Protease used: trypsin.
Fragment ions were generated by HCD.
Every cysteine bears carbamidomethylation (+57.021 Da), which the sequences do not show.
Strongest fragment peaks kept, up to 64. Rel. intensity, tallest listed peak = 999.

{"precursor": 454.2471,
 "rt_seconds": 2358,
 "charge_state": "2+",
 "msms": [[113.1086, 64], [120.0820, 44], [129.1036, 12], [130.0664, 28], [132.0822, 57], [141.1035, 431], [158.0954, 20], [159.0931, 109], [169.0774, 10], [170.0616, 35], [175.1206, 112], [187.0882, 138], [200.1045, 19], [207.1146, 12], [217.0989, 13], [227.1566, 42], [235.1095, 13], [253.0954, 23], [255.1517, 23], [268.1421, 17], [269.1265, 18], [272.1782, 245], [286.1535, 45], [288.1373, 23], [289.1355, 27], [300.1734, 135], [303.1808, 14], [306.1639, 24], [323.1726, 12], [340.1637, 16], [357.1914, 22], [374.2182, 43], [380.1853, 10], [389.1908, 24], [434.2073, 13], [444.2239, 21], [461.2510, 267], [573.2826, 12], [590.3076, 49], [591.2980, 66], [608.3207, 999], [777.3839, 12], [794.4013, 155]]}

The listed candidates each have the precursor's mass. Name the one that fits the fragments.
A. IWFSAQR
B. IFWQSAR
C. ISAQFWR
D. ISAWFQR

A, i.e. IWFSAQR. Matched b and y ions per candidate: 7 for A, 3 for B, 2 for C and 3 for D.

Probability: 0.99
Fragment assignments: 175.1206 y1, 303.1808 y2, 374.2182 y3, 461.2510 y4, 608.3207 y5, 794.4013 y6, 300.1734 b2, 158.0954 y1-17, 286.1535 y2-17, 357.1914 y3-17, 444.2239 y4-17, 590.3076 y5-18, 591.2980 y5-17, 389.1908 y6-17(2+), 272.1782 a2, 200.1045 AQ internal, 207.1146 FS-28 internal, 217.0989 FS-18 internal, 235.1095 FS internal, 434.2073 FSAQ internal, 120.0820 immonium F, 159.0931 immonium W